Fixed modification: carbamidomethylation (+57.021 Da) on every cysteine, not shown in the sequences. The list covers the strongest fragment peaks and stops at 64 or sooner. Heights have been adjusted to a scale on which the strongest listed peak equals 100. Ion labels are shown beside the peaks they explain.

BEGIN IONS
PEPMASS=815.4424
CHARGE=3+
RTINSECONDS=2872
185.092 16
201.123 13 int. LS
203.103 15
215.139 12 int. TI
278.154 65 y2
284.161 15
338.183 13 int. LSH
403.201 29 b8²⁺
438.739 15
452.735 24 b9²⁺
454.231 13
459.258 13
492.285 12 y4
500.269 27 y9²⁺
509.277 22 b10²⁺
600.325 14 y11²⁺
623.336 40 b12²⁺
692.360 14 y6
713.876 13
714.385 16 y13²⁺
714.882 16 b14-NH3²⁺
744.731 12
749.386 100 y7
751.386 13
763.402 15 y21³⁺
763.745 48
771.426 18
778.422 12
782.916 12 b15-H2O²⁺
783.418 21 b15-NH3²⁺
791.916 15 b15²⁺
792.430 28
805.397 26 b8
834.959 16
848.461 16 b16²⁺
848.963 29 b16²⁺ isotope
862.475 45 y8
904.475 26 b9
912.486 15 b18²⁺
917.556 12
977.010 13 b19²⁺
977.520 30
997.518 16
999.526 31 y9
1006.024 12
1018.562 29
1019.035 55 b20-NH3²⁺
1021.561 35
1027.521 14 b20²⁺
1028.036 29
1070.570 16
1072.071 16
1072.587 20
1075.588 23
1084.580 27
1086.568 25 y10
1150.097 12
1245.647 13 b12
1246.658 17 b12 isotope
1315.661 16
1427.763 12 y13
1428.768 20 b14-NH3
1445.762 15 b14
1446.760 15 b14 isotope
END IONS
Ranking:
- GVGPNKDHVLLDLSHIGAETIMK	0.99
Formula: C107H178N30O33S
Error: +6.6 ppm
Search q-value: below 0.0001
Residues whose order the peaks leave open: G1-V2, G3-H8, L11-D12, M22-K23

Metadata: The sample was prepared from Burkholderia sp. H5.7(2011). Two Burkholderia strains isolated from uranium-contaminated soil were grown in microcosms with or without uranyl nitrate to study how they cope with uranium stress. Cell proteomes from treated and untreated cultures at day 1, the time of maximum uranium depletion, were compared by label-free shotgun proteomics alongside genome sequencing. Recorded for this sample: strain: SRS-46; genome: SAMN08567954; material: cells; treatment: untreated (no uranium); dose: 0 µM uranium; time: 1 day; medium: 4 M medium with 0.04% yeast extract. For digestion, trypsin was used. Instrument = Q Exactive.